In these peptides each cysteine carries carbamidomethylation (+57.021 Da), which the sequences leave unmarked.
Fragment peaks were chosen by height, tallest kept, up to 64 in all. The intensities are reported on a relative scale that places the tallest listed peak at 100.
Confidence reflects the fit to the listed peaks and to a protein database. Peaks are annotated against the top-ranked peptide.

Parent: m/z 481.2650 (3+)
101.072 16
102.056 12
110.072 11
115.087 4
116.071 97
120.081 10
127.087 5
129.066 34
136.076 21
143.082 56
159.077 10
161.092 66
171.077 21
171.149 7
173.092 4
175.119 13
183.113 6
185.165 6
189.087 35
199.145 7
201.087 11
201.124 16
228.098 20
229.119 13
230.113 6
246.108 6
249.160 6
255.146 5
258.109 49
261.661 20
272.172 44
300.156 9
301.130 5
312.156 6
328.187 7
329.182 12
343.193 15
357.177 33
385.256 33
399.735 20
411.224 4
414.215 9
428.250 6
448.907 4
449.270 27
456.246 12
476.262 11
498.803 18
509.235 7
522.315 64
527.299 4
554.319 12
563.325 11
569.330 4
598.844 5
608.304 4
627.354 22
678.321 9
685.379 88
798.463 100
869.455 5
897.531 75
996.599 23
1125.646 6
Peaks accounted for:
101.072	int GA-CO
102.056	immonium E
110.072	immonium H
129.066	int GA
136.076	immonium Y
159.077	int TG
161.092	a2
171.077	b2-H2O
171.149	int VV-CO
173.092	int AE-CO
175.119	y1
189.087	b2
199.145	int VV
201.087	int AE
201.124	int EV-CO
228.098	b3-H2O
229.119	int EV
230.113	int TGA
246.108	b3
255.146	y2-NH3
258.109	int GAE
261.661	y4 2+
272.172	y2
300.156	int AEV
301.130	int YH
328.187	int EVV
343.193	y5 2+
357.177	int GAEV
385.256	y3
399.735	y6 2+
414.215	int LYH
449.270	y7 2+
498.803	y8 2+
522.315	y4
527.299	int LYHL
554.319	y9-H2O 2+
563.325	y9 2+
598.844	y10 2+
627.354	y11 2+
685.379	y5
798.463	y6
897.531	y7
996.599	y8
1125.646	y9
Rank 1: STGAEVVLYHLPR
Certainty: very strong, 99%
Mods: none
Elemental formula: C65H104N18O19
Calculated mass: 1440.7725 Da
Precursor error: +0.5 ppm
Backbone bonds with an ion: 11 of 12
Organism: Homo sapiens
Measured neutral mass: 1440.773 Da

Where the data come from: The sample was obtained from Homo sapiens. Spectra were acquired by HCD fragmentation.